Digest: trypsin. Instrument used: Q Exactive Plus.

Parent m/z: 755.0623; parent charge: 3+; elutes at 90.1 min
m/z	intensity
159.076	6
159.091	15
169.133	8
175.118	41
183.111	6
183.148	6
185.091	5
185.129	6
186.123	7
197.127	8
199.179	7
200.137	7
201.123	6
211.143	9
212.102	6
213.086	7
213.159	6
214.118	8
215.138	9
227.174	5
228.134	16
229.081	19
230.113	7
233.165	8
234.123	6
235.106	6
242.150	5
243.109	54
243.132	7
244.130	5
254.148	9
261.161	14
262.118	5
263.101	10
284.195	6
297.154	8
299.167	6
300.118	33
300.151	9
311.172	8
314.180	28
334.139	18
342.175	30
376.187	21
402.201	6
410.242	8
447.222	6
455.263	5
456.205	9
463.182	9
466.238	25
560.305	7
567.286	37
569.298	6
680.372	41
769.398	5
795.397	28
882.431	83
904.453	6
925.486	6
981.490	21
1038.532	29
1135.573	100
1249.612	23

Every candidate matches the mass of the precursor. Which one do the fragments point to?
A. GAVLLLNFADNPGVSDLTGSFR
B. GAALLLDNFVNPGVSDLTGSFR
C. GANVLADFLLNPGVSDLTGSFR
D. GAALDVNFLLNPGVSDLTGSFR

C, peptide GANVLADFLLNPGVSDLTGSFR. Matched b and y ions per candidate: 11 for A, 10 for B, 13 for C and 10 for D.

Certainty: almost certain, 99%
Fragment matches:
mz,ion
175.12,y1
466.24,y4
567.29,y5
680.37,y6
795.40,y7
882.43,y8
981.49,y9
1038.53,y10
1135.57,y11
1249.61,y12
243.11,b3
342.18,b4
455.26,b5
314.18,a4
159.08,internal TG
185.13,internal LA
186.12,internal NV-CO
197.13,internal LT-H2O
199.18,internal LL-CO
200.14,internal LN-CO
212.10,internal NP
213.16,internal VL
214.12,internal NV
215.14,internal LT
227.17,internal LL
228.13,internal LN
233.17,internal FL-CO
235.11,internal SF
244.13,internal GVS
254.15,internal PGV
261.16,internal FL
263.10,internal DF
284.20,internal VLA
334.14,internal ADF
376.19,internal DFL
447.22,internal LADF
456.21,internal PGVSD